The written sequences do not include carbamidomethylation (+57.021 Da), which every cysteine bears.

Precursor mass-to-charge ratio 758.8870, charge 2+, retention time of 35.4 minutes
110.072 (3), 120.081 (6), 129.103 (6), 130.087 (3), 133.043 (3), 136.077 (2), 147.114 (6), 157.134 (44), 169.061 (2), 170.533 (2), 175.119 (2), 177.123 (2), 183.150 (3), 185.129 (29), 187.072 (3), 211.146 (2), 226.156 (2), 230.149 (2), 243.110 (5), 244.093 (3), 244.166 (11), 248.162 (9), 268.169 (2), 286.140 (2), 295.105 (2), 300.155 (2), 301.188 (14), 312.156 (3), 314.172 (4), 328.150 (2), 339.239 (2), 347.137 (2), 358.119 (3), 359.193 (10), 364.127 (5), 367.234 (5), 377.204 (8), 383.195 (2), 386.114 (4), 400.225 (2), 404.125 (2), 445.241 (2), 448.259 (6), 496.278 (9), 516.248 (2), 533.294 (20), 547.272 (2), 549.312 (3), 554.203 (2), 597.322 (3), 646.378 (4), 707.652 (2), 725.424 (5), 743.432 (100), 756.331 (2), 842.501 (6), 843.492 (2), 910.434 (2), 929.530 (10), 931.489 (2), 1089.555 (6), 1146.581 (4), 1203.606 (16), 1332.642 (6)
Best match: ALEGGCSVPIGVETK (confidence 0.99)
PTMs: only the fixed ones; Cleavages seen: 12 of 14; From protein: Porphobilinogen deaminase (FUG_LOCUS237164, A0A2H3H303); Species: Gibberella zeae
Fragment matches: y1-H2O at 129.10, y1-NH3 at 130.09, immonium C(cam) at 133.04, y1 at 147.11, a2 at 157.13, EG-H2O internal at 169.06, PI-CO internal at 183.15, b2 at 185.13, EG internal at 187.07, PI internal at 211.15, y2-H2O at 230.15, EGG internal at 244.09, y2 at 248.16, PIG internal at 268.17, GVE internal at 286.14, LEG internal at 300.16, b3 at 314.17, CSV internal at 347.14, y3-H2O at 359.19, VPIG internal at 367.23, y3 at 377.20, EGGC internal at 404.13, PIGVE internal at 496.28, y5 at 533.29, PIGVET internal at 597.32, y6 at 646.38, y7-H2O at 725.42, y7 at 743.43, b8-H2O at 756.33, y8 at 842.50, y9 at 929.53, y10 at 1089.56, y11 at 1146.58, y12 at 1203.61, y13 at 1332.64

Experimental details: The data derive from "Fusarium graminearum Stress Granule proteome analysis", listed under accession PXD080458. The sample comes from Fusarium graminearum. Sample details: extract: stress granule-enriched fraction. enzyme=trypsin. Acquisition instrument: Q Exactive.